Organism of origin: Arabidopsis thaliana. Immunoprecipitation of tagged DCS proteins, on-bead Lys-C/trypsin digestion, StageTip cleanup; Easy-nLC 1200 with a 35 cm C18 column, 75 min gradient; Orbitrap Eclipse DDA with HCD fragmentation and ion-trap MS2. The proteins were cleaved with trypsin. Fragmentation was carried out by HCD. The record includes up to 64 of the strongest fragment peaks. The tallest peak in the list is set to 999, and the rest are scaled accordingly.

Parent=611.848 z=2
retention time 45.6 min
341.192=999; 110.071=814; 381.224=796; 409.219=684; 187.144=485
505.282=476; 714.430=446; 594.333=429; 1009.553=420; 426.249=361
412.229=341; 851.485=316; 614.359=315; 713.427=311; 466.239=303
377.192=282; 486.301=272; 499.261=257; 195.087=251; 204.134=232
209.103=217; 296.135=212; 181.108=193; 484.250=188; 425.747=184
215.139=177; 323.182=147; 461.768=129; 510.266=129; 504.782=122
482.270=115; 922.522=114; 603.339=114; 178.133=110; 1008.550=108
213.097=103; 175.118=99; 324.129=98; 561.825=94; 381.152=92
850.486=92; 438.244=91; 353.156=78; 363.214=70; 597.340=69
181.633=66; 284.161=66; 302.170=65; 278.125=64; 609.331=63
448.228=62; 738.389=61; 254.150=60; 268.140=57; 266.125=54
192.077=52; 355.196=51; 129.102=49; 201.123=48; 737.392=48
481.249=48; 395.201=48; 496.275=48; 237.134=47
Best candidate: TLSAHVQPITR
Probability correct: 99%
Explained intensity: 36%
Cleavages seen: 7 of 10
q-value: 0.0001
Neutral mass: 1221.681 Da
Residues the ladder does not order: T1-L2, P8-T10
Ions assigned:
Imm-H 110.071
y1 175.118
a2 187.144
b2 215.139
int SAH-18 278.125
b3-18 284.161
int SAH 296.135
b3 302.170
b4-18 355.196
int SAHV 395.201
int LSAH 409.219
y7(2+) 425.747
a5 482.270
y4 486.301
y9(2+) 504.782
b5 510.266
y5-17 597.340
precursor-17(2+) 603.339
b6 609.331
y5 614.359
y6 713.427
b7 737.392
y7 850.486
y9 1008.550